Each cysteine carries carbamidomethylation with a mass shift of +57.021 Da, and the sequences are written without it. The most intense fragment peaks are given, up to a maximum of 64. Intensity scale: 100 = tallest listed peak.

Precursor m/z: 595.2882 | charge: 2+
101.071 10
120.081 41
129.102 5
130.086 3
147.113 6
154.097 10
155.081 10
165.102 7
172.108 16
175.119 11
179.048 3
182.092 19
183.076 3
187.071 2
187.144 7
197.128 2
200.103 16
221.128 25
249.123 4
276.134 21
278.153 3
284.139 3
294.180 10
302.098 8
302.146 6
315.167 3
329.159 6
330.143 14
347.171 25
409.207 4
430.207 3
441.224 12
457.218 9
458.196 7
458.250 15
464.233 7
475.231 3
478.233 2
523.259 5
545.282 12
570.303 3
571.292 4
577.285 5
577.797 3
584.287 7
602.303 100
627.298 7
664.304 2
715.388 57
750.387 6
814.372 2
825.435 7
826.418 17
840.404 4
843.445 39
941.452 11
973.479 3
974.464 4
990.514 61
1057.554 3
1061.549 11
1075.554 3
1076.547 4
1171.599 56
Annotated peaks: 147.113 -> y1+ +K | 278.153 -> y2+ +M | 464.233 -> y3+ +W | 627.298 -> y4+ +Y | 840.404 -> y6+ +NV | 941.452 -> y7+ +T | 249.123 -> b2+ +TF | 129.102 -> y1-H2O+ | 130.086 -> y1-NH3+ | 221.128 -> a2+ | 120.081 -> imm(F)
Ranked matches:
1) TFTNVYWMK: 99%
Modifications: none; Elemental formula: C57H80N12O14S; Monoisotopic mass: 1188.5638 Da; Observed mass: 1188.562 Da; Order taken from the database: T1-F2, N4-V5

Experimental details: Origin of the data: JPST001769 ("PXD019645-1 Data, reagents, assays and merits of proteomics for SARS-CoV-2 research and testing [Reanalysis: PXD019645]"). The digest was prepared with trypsin. Instrument of acquisition: Orbitrap Fusion Lumos.